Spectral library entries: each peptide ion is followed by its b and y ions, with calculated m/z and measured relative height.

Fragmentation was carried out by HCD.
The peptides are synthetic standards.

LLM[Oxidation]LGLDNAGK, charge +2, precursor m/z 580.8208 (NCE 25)
147.113 ; intensité 2 y1
204.134 ; intensité 9 y2
227.175 ; intensité 43 b2
275.171 ; intensité 4 y3
374.211 ; intensité 63 b3
389.214 ; intensité 9 y4
467.737 ; intensité 100 y9^2
487.295 ; intensité 13 b4
504.241 ; intensité 15 y5
524.279 ; intensité 37 y10^2
544.316 ; intensité 6 b5
617.325 ; intensité 13 y6
657.400 ; intensité 3 b6
674.347 ; intensité 71 y7
787.431 ; intensité 48 y8
934.466 ; intensité 49 y9
957.507 ; intensité 1 b9
1047.550 ; intensité 3 y10

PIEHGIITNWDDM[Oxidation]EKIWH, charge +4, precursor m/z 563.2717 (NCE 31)
156.077 ; intensité 100 y1
211.144 ; intensité 12 b2
239.126 ; intensité 12 b4^2
267.637 ; intensité 24 b5^2
292.171 ; intensité 2 y4^2
324.179 ; intensité 27 b6^2
340.187 ; intensité 6 b3
342.156 ; intensité 17 y2
380.721 ; intensité 10 b7^2
430.210 ; intensité 4 y6^2
431.245 ; intensité 7 b8^2
455.240 ; intensité 9 y3
477.246 ; intensité 7 b4
487.724 ; intensité 7 y7^2
534.267 ; intensité 47 b5
545.237 ; intensité 10 y8^2
581.306 ; intensité 1 b10^2
583.335 ; intensité 5 y4
637.633 ; intensité 2 y15^3
638.277 ; intensité 19 y9^2
647.351 ; intensité 56 b6
695.298 ; intensité 17 y10^2
712.378 ; intensité 5 y5
718.342 ; intensité 3 y17^3
745.822 ; intensité 26 y11^2
760.435 ; intensité 12 b7
802.364 ; intensité 9 y12^2
859.413 ; intensité 2 y6
861.483 ; intensité 3 b8
887.417 ; intensité 1 y14^2
974.440 ; intensité 4 y7
975.526 ; intensité 4 b9
1089.467 ; intensité 6 y8
1275.546 ; intensité 3 y9

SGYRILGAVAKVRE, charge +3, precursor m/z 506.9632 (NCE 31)
145.061 ; intensité 5 b2
148.060 ; intensité 15 y1
232.616 ; intensité 1 b4^2
266.166 ; intensité 9 y4^2
289.158 ; intensité 2 b5^2
301.685 ; intensité 35 y5^2
304.162 ; intensité 5 y2
345.700 ; intensité 3 b6^2
351.219 ; intensité 28 y6^2
374.211 ; intensité 6 b7^2
386.737 ; intensité 9 y7^2
403.230 ; intensité 36 y3
409.730 ; intensité 16 b8^2
415.248 ; intensité 11 y8^2
459.264 ; intensité 6 b9^2
464.225 ; intensité 3 b4
471.790 ; intensité 4 y9^2
528.332 ; intensité 2 y10^2
531.325 ; intensité 52 y4
577.309 ; intensité 11 b5
602.362 ; intensité 100 y5
606.383 ; intensité 2 y11^2
687.914 ; intensité 8 y12^2
690.393 ; intensité 7 b6
701.430 ; intensité 18 y6
716.425 ; intensité 7 y13^2
747.415 ; intensité 18 b7
772.468 ; intensité 2 y7
818.452 ; intensité 65 b8
829.489 ; intensité 11 y8
917.520 ; intensité 18 b9
988.557 ; intensité 8 b10

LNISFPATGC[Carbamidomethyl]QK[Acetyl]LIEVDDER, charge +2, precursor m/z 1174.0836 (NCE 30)
175.119 ; intensité 12 y1
228.134 ; intensité 95 b2
304.162 ; intensité 54 y2
341.218 ; intensité 21 b3
419.188 ; intensité 24 y3
428.250 ; intensité 15 b4
534.215 ; intensité 35 y4
575.319 ; intensité 14 b5
633.284 ; intensité 28 y5
743.409 ; intensité 2 b7
762.326 ; intensité 77 y6
802.883 ; intensité 4 y13^2
838.401 ; intensité 1 y14^2
844.456 ; intensité 2 b8
875.411 ; intensité 42 y7
886.928 ; intensité 100 y15^2
960.462 ; intensité 20 y16^2
988.495 ; intensité 33 y8
1158.600 ; intensité 22 y9
1286.659 ; intensité 12 y10
1446.689 ; intensité 9 y11
1503.711 ; intensité 34 y12
1604.758 ; intensité 18 y13
1675.796 ; intensité 7 y14
1772.848 ; intensité 75 y15
1919.917 ; intensité 2 y16

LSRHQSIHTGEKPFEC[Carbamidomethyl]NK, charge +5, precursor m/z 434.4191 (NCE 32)
131.081 ; intensité 5 y2^2
147.113 ; intensité 46 y1
179.116 ; intensité 2 b3^2
201.123 ; intensité 8 b2
247.645 ; intensité 20 b4^2
261.156 ; intensité 21 y2
311.675 ; intensité 18 b5^2
320.510 ; intensité 9 b8^3
354.193 ; intensité 3 b9^3
355.191 ; intensité 46 b6^2
357.224 ; intensité 17 b3
397.679 ; intensité 78 y6^2
403.857 ; intensité 7 y10^3
411.733 ; intensité 13 b7^2
416.214 ; intensité 15 b11^3
421.186 ; intensité 43 y3
449.543 ; intensité 22 y11^3
458.913 ; intensité 3 b12^3
461.726 ; intensité 16 y7^2
480.262 ; intensité 26 b8^2
494.283 ; intensité 28 b4
516.249 ; intensité 7 y13^3
526.247 ; intensité 4 y8^2
550.229 ; intensité 52 y4
554.758 ; intensité 35 y9^2
559.297 ; intensité 13 b10^2
583.301 ; intensité 5 b15^3
604.621 ; intensité 9 y15^3
605.282 ; intensité 50 y10^2
623.818 ; intensité 26 b11^2
673.812 ; intensité 18 y11^2
687.865 ; intensité 6 b12^2
697.297 ; intensité 53 y5
709.374 ; intensité 62 b6
730.354 ; intensité 5 y12^2
773.870 ; intensité 3 y13^2
794.350 ; intensité 100 y6
822.458 ; intensité 30 b7
922.445 ; intensité 7 y7
1108.509 ; intensité 4 y9

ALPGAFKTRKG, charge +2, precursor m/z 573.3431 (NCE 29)
185.128 ; intensité 3 b2
432.756 ; intensité 2 y8^2
461.283 ; intensité 1 y4
481.283 ; intensité 100 y9^2
537.825 ; intensité 2 y10^2
589.378 ; intensité 2 y5
736.446 ; intensité 2 y6
807.484 ; intensité 1 y7
864.505 ; intensité 2 y8
961.558 ; intensité 10 y9